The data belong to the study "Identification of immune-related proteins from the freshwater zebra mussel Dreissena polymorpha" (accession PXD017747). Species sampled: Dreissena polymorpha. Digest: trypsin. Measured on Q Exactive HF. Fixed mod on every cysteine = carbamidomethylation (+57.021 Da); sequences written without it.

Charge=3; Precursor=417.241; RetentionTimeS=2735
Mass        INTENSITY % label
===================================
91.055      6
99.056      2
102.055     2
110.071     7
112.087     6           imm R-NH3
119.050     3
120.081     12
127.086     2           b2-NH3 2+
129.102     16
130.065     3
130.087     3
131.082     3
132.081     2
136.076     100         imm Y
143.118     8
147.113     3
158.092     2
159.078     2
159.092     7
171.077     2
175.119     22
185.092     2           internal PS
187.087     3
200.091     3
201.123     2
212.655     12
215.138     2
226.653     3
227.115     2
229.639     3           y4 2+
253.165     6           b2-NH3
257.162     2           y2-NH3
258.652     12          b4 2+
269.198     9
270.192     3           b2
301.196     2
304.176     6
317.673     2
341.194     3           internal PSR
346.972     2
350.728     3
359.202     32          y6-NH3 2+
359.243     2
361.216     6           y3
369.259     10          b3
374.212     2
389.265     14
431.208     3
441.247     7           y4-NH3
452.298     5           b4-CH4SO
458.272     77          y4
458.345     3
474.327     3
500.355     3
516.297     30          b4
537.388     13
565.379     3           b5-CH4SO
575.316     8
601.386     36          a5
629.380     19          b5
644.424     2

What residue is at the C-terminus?
V, that is, valine.

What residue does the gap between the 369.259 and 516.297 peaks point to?
gap=147.038; residue=methionine (M) with oxidation; residue mass=147.035

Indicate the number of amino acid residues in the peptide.
A total of 10 residues.

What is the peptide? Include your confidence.
* IRVM[Oxidation]LYPSRV, 0.99

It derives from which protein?
Large ribosomal subunit protein eL33 (DPMN_140198, A0A9D4G7Q7), residues 115 to 124 (other genes whose proteins hold it: 1).

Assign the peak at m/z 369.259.
Peak m/z 369.259 -> b3: the first 3 residues (IRV), charge 1+.

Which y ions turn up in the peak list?
y3 and y4.

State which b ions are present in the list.
b2, b3, b4 and b5.